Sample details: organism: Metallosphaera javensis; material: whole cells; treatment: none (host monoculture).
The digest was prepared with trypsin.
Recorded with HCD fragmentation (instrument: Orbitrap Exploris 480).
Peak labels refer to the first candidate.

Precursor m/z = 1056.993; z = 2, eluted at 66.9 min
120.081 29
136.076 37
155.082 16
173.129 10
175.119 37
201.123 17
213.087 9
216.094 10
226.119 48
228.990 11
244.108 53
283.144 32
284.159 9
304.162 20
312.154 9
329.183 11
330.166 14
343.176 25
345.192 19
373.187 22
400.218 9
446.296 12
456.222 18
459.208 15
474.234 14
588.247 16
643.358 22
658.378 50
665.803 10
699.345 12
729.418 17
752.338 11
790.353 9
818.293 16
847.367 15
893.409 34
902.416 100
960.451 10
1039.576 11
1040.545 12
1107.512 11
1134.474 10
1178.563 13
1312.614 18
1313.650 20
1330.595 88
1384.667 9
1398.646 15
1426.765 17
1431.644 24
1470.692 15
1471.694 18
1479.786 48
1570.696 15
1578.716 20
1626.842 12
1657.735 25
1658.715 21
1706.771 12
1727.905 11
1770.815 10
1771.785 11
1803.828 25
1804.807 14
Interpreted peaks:
y1 +R	175.12
y2 +E	304.16
y6	790.35
y7 +G	847.37
y8 +L	960.45
y9 +F	1107.51
y10 +A	1178.56
y12 +GY	1398.65
y16	1770.82
b2 +GW	244.11
b3 +V	343.18
Imm-F	120.08
Imm-Y	136.08
Candidates: {"GWVVSGEGYAFLGHFSDER": "99%"}
Calculated monoisotopic mass: 2111.9701 Da; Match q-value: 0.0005